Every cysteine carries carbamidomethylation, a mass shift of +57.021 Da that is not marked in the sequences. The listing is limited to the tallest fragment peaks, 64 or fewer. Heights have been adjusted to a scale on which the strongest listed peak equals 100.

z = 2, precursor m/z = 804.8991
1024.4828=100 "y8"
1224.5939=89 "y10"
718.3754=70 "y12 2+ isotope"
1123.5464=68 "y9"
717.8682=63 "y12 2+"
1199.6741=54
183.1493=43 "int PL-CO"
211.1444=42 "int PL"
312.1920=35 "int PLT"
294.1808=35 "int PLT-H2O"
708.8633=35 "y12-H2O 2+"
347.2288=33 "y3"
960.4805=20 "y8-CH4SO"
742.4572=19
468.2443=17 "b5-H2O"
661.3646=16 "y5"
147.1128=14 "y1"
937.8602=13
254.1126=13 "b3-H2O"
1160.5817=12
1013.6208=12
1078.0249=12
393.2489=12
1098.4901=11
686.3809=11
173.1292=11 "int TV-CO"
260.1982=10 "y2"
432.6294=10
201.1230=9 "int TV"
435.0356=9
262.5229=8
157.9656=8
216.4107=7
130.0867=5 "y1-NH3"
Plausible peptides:
#1 SSPLTVTM[Oxidation]DWQSIK, probability 99%
PTMs: oxidation on M8
Molecular formula: C70H113N17O24S
Monoisotopic mass: 1607.7865 Da
Backbone bonds with an ion: 8 of 13
Species: Homo sapiens
Stretches of unproven order: P3-L4, T7-D9, W10-Q11

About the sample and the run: Source organism: Homo sapiens. Enzyme used for proteolysis: trypsin. The spectra were recorded with HCD fragmentation.